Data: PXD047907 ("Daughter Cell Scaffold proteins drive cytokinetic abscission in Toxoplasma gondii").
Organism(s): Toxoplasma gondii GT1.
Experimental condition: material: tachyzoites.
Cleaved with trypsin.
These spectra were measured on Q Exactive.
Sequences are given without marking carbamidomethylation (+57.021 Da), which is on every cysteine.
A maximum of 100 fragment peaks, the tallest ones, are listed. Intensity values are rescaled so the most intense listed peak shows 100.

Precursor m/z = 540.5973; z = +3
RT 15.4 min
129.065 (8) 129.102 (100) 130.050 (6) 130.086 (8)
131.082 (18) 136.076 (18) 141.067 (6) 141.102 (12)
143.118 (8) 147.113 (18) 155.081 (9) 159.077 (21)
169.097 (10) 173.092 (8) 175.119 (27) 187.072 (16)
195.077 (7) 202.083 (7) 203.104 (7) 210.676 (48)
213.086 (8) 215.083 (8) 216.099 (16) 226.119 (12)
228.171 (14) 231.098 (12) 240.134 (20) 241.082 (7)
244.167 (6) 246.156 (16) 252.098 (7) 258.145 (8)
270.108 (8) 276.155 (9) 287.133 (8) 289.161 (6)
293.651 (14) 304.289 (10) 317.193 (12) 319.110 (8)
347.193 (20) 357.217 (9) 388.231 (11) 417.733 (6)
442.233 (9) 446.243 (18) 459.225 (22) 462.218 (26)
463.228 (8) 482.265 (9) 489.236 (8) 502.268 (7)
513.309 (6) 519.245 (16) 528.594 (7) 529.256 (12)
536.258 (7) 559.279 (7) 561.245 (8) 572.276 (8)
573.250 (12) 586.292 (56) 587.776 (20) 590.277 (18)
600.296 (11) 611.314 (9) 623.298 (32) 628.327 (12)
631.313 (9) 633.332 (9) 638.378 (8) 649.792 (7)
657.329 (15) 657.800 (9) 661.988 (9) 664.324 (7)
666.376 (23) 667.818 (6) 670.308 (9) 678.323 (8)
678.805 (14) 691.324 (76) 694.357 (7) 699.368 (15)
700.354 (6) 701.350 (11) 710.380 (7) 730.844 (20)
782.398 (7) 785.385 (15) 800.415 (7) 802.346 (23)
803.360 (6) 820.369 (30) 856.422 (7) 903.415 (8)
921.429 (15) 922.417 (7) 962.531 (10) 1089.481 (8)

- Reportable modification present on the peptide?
  Nope.

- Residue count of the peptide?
  It has 15 residues.

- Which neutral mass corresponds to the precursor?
  1618.770 Da, where the mass equals 3 times (m/z − 1.00728).

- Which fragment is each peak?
  y1-H2O = 129.10; y1-NH3 = 130.09; y1 = 147.11; b2 = 228.17; y2-H2O = 258.15; y2 = 276.16; y5-NH3^2+ = 287.13; y3 = 347.19; b3 = 357.22; y4 = 462.22; b5 = 513.31; y5-NH3 = 573.25; y5 = 590.28; b6 = 628.33; y6 = 691.32; b7 = 699.37; b8-H2O = 782.40; b8 = 800.42; y7 = 820.37; y8-H2O = 903.42; y10-H2O = 1089.48

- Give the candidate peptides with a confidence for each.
  VKEGVDATETQDAEK
ID confidence: 99%

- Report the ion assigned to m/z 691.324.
  Ion y6 is the peak at m/z 691.324: the last 6 residues (TQDAEK), charge 1+.

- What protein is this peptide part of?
  Uncharacterized protein (TGGT1_318525, S7VT28), residues 58 to 72.

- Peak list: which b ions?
  b2, b3, b5, b6, b7 and b8.